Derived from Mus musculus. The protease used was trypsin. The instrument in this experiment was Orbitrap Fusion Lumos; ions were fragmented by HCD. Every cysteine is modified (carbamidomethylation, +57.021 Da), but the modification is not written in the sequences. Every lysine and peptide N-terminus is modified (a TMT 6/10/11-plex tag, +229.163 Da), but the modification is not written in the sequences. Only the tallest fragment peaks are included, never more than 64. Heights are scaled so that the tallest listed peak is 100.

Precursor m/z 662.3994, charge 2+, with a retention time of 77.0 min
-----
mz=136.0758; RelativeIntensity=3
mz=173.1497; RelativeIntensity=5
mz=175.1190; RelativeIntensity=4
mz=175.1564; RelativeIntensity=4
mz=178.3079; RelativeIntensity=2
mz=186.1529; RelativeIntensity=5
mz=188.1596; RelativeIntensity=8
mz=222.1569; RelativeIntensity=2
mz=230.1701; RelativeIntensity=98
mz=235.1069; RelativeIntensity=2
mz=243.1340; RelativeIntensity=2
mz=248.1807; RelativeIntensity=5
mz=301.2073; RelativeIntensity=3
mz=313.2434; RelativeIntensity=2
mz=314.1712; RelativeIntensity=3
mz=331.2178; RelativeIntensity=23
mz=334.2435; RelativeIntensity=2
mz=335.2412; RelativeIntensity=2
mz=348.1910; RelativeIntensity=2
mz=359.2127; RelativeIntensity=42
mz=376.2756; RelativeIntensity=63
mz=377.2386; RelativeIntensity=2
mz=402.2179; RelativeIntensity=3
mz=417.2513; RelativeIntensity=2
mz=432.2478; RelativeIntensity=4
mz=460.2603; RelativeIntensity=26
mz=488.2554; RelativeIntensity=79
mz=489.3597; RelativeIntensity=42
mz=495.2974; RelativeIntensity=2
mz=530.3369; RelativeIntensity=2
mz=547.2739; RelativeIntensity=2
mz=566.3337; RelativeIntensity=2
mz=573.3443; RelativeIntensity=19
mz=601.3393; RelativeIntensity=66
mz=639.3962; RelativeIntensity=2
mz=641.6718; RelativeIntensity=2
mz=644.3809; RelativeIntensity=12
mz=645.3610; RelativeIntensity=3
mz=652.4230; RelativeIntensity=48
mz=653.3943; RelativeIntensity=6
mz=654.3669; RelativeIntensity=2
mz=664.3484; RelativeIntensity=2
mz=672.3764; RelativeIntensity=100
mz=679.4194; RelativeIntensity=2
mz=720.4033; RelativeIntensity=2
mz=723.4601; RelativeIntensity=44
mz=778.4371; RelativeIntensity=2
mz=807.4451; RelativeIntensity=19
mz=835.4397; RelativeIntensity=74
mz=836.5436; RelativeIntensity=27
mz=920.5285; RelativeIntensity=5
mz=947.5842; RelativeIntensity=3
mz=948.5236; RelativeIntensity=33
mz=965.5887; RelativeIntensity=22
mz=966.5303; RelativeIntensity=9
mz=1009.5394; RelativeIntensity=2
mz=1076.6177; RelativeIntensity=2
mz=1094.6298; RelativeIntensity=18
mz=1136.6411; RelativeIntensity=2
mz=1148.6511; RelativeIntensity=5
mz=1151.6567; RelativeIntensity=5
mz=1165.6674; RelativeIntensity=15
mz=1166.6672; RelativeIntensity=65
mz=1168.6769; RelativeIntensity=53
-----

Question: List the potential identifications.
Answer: EELAYLK
Confidence: 0.99

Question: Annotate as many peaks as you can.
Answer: b_4 = 672.38 | tag ion = 230.17 | b_2 = 488.26 | b_5 = 835.44 | b_3 = 601.34 | y_1 = 376.28 | y_3 = 652.42 | y_4 = 723.46 | y_2 = 489.36 | b_1 = 359.21 | b_6 = 948.52 | y_5 = 836.54 | a_2 = 460.26 | a_1 = 331.22 | y_6 = 965.59 | a_5 = 807.45 | a_3 = 573.34 | a_4 = 644.38 | prec-H2O^2 = 653.39 | a_6 = 920.53 | y_6-H2O = 947.58 | int ELA = 314.17 | imm Y = 136.08 | int LAY = 348.19 | int EL = 243.13 | b_4-H2O = 654.37 | int AY = 235.11